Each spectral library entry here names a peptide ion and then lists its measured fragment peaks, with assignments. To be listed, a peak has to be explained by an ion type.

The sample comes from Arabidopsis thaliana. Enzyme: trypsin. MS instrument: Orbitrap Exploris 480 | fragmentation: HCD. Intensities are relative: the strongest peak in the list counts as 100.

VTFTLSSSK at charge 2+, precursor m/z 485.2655
120.081 74 imm. F
129.102 100 y(1)-H2O+
130.086 26 y(1)-NH3+
147.112 33 y(1)+
173.128 38 a(2)+
183.113 11 b(2)-H2O+
187.144 8 internal TL-CO
197.128 9 internal TL-H2O
201.123 31 b(2)+
215.138 9 internal TL
221.128 15 internal TF-CO
249.123 10 internal TF
321.175 10 y(3)+
408.205 11 y(4)+
521.293 12 y(5)+
622.345 19 y(6)+
769.410 26 y(7)+
870.457 18 y(8)+
Conf.: confident

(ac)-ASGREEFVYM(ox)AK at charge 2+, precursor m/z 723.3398
120.080 8 imm. F
129.102 30 y(1)-H2O+
130.086 16 y(1)-NH3+
136.076 55 imm. Y
147.113 22 y(1)+
200.139 7 y(2)-H2O+
218.150 24 y(2)+
301.187 7 y(3)-CH4SO+
365.183 8 y(3)+
459.720 6 b(8)++
464.250 11 y(4)-CH4SO+
528.243 4 y(4)+
672.296 8 b(6)+
691.341 100 parent-CH4SO++
819.360 22 b(7)+
890.431 17 a(8)+
918.430 42 b(8)+
1053.497 14 a(9)+
1081.499 24 b(9)+
1164.527 11 b(10)-CH4SO+
1228.528 9 b(10)+
1299.568 5 b(11)+
Conf.: confident

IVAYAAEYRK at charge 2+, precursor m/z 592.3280
129.102 85 y(1)-H2O+
130.086 23 y(1)-NH3+
136.076 64 imm. Y
147.113 38 y(1)+
185.165 83 a(2)+
213.160 51 b(2)+
284.195 23 b(3)+
450.730 14 y(7)++
466.280 14 y(3)+
666.363 32 y(5)+
737.395 48 y(6)+
900.454 48 y(7)+
971.494 100 y(8)+
Conf.: confident

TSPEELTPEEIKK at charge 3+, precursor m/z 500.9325
129.102 100 y(1)-H2O+
130.086 28 y(1)-NH3+
147.113 56 y(1)+
161.092 60 a(2)+
189.086 35 b(2)+
275.207 17 y(2)+
356.144 68 internal PEE
372.218 33 y(6)++
469.229 36 internal PEEL
743.420 82 y(6)+
844.468 14 y(7)+
1086.601 14 y(9)+
Conf.: confident